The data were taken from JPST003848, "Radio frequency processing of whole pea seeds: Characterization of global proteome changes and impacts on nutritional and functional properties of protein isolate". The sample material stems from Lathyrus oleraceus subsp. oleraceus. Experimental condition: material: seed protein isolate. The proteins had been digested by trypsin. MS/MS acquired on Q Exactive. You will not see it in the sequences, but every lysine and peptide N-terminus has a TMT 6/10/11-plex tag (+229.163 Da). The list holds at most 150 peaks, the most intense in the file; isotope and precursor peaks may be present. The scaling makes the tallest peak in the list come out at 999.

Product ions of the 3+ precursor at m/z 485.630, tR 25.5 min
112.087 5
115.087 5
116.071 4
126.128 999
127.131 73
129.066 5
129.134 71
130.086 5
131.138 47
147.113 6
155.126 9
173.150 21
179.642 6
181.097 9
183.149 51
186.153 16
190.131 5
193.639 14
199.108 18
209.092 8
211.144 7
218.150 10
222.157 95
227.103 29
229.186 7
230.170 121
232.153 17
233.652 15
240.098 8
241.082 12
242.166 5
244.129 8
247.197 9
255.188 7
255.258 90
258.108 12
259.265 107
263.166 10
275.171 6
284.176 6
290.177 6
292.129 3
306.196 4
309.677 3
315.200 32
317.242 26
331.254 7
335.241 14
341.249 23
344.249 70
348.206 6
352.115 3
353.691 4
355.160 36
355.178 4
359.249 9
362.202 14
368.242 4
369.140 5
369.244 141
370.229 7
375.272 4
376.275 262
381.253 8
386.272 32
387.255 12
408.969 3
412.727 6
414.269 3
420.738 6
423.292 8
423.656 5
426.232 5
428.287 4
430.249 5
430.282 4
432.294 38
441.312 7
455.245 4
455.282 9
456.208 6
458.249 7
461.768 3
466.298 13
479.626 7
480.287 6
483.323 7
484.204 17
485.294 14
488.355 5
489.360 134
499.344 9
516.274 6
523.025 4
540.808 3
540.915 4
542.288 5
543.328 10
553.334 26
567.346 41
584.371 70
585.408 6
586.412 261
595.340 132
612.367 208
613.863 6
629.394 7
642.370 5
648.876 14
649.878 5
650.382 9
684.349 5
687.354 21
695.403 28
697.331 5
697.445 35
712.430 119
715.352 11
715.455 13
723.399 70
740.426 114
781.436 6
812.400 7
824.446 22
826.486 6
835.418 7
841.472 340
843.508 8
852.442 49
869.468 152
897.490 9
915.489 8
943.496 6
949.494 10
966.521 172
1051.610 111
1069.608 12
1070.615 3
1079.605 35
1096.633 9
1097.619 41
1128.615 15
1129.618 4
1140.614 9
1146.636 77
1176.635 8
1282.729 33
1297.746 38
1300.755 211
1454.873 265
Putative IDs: {"RPEQEPIK": "99%"}
PTMs: only the fixed ones
Explained intensity: 71%
Backbone bonds with an ion: 7 of 7
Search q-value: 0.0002
Residues the ladder does not order: none
Ion assignments:
126.13 reporter
841.47 a(5)
1454.87 precursor
376.28 y(1)
586.41 y(3)
612.37 b(3)
966.52 b(6)
869.47 b(5)
489.36 y(2)
595.34 b(3)-NH3
230.17 tag ion
712.43 a(4)
740.43 b(4)
1051.61 a(7)
127.13 reporter
129.13 reporter
723.40 b(4)-NH3
584.37 a(3)
183.15 PI-CO internal
852.44 b(5)-NH3
131.14 reporter
355.16 PEQ internal
697.45 y(4)-H2O
1079.61 b(7)
386.27 b(1)
227.10 PE internal
199.11 PE-CO internal
484.20 PEQE internal
233.65 b(2)-NH3²⁺
362.20 b(4)-NH3²⁺
193.64 b(1)²⁺
466.30 b(2)-NH3
715.46 y(4)
1069.61 y(7)
258.11 EQ internal
949.49 b(6)-NH3
359.25 y(1)-NH3
843.51 y(5)
209.09 PE-H2O internal
240.10 EQ-H2O internal
479.63 precursor-H2O³⁺
483.32 b(2)
211.14 PI internal
826.49 y(5)-NH3
112.09 Imm-R-NH3
242.17 b(2)²⁺
426.23 b(5)-H2O²⁺
1070.62 y(7) isotope